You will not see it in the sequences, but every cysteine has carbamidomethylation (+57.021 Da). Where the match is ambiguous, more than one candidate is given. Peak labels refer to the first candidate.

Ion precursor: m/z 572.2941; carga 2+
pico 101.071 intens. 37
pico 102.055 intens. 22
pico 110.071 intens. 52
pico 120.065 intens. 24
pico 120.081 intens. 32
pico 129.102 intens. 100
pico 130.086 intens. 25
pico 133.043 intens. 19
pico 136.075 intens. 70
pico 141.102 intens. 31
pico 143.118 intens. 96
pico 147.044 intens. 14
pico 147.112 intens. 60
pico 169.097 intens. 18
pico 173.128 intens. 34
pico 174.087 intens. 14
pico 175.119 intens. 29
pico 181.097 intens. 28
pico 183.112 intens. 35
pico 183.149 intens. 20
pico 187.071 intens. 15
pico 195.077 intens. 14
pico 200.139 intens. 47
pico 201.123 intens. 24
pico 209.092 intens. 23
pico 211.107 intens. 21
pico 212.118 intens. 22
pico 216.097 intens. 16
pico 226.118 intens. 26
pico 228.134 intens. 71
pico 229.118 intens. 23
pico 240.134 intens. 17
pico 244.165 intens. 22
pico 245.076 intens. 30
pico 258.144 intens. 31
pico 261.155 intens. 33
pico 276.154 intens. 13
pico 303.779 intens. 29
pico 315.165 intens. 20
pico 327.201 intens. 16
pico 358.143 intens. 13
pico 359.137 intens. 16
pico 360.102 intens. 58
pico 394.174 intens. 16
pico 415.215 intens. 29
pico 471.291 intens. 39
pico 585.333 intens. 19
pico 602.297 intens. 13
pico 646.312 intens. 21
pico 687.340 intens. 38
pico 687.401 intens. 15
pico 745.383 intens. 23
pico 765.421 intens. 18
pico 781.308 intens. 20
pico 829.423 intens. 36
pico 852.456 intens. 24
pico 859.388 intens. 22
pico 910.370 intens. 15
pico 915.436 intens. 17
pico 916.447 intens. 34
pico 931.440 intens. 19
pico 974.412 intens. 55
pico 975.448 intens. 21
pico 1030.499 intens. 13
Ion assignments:
- y1-H2O, 129.10
- y1-NH3, 130.09
- y1, 147.11
- a2, 200.14
- b2-NH3, 211.11
- b2, 228.13
- y2, 261.16
- b3, 315.17
- internal-PM(+15.99)N, 359.14
- y7(2+), 415.22
- y4, 471.29
- y5, 585.33
- y7-CH4SO, 765.42
- y7, 829.42
- y8-CH4SO, 852.46
- y8, 916.45
- y9, 1030.50
Proposed peptides:
* INSPM(+15.99)NPINK	firm
Theoretical neutral mass: 1142.5754 Da
Bond coverage: 7 of 9
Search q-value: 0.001
Measured neutral mass: 1142.574 Da
Order not fixed by the main ion series: P4-M5, P7-I8

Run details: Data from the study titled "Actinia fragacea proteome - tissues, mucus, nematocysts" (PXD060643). The sample originates from Actinia fragacea. Conditions of this sample: extract: SDT buffer protein extract, trypsin digest. The sample was digested using trypsin. How were the spectra acquired? On Q Exactive HF, using HCD.